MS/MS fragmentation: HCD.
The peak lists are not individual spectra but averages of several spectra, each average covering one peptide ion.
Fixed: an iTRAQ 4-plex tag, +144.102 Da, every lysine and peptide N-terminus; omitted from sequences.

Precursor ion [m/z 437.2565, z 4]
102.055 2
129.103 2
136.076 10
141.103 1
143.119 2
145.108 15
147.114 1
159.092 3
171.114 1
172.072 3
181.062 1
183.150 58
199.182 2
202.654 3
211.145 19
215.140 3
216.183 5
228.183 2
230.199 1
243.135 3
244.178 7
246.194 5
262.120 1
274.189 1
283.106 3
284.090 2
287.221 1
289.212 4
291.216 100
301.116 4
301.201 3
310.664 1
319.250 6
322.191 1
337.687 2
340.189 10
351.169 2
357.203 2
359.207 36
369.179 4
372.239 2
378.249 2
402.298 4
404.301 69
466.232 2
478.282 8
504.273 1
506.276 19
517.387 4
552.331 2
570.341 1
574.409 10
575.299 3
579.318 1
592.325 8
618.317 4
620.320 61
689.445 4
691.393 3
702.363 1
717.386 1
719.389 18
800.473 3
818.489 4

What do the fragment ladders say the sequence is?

Precursor neutral mass is 1744.997 Da (m/z 437.2565, charge state 4+).

y ladder as read from the C-terminus, with water plus a proton (19.018) as the base:
y1 291.216: +272.198 = K(+144.10)
y2 404.301: +113.085 = L/I
y3 517.387: +113.086 = L/I
y4 574.409: +57.022 = G
From the last y ion to the intact peptide (MH+): 1171.60 = a gap that this step does not resolve

b ladder as read from the N-terminus, with a proton (1.007) as the base:
b1 244.178: +243.171 = V with the terminal +144.10
b2 359.207: +115.029 = D
b3 506.276: +147.069 = F
b4 620.320: +114.044 = N
b5 719.389: +99.069 = V

Given the precursor mass, the b ion at 719.389 and the y ion at 574.409 break bonds that are 453.21 apart: a gap that this step does not resolve

Sequence with mass gaps: VDFNV(453.21 Da)GLLK. L stands for leucine or isoleucine, which have the same mass.

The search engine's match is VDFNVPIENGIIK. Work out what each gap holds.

Gap 453.21 -> PIEN (453.222)
Peptide mass: 1744.997 Da (calculated).

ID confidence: confident
Labelled peaks:
mz,ion
102.055,immonium E
143.119,GI-CO internal
145.108,whole tag
171.114,GI internal
172.072,NG internal
183.150,PI-CO internal
202.654,y2^2
211.145,PI internal
215.140,IE-CO internal
216.183,a1
243.135,IE internal
244.178,b1
262.120,FN internal
274.189,y1-NH3
283.106,ENG-H2O internal
291.216,y1
301.116,ENG internal
340.189,PIE internal
359.207,b2
404.301,y2
478.282,a3
506.276,b3
517.387,y3
574.409,y4
592.325,a4
620.320,b4
691.393,a5
702.363,b5-NH3
719.389,b5
800.473,y6-NH3